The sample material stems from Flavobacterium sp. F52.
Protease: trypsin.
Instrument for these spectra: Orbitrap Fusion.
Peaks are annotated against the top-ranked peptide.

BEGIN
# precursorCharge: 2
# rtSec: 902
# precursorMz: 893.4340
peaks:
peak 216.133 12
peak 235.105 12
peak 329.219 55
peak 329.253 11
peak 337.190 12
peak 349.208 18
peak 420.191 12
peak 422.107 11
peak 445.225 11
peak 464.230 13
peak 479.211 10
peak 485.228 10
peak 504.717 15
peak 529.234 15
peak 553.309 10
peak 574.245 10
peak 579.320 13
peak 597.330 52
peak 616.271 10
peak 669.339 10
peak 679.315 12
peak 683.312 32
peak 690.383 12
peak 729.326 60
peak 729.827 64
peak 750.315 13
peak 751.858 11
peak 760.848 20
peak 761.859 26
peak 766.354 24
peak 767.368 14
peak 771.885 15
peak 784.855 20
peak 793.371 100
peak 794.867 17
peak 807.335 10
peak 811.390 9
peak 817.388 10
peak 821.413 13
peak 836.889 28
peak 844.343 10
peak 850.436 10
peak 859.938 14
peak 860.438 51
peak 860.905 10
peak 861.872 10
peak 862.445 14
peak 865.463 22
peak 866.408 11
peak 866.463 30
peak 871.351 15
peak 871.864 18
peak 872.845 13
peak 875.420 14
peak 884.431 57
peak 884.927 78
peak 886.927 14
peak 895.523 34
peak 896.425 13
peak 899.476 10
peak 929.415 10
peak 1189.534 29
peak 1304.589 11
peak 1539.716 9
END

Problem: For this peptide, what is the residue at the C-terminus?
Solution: Lysine (K).

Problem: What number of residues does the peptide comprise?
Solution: 16 residues.

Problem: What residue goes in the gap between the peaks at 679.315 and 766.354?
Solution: The gap is 87.039, which matches serine (S), residue mass 87.032.

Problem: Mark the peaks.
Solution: 349.208 -> y3 +TTK, 464.230 -> y4 +D, 679.315 -> y6 +NT, 766.354 -> y7 +S, 929.415 -> y8 +Y, 1189.534 -> y10 +PY, 729.326 -> y13++ +PGN, 793.371 -> y14++ +K, 836.889 -> y15++ +S, 329.219 -> b3 +ISK, 597.330 -> b6 +PGN, 784.855 -> y14-NH3++, 579.320 -> b6-H2O, 760.848 -> b14-H2O++, 884.431 -> prec-H2O++, 884.927 -> prec-NH3++, 216.133 -> int(SK), 529.234 -> int(PGNPY), 729.827 -> y13++ isotope

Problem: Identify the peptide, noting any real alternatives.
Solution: ISKPGNPYYSNTDTTK
Posterior probability: 0.99
Other candidates: nothing close

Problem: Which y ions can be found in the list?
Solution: y3, y4, y6, y7, y8, y10, y13, y14 and y15.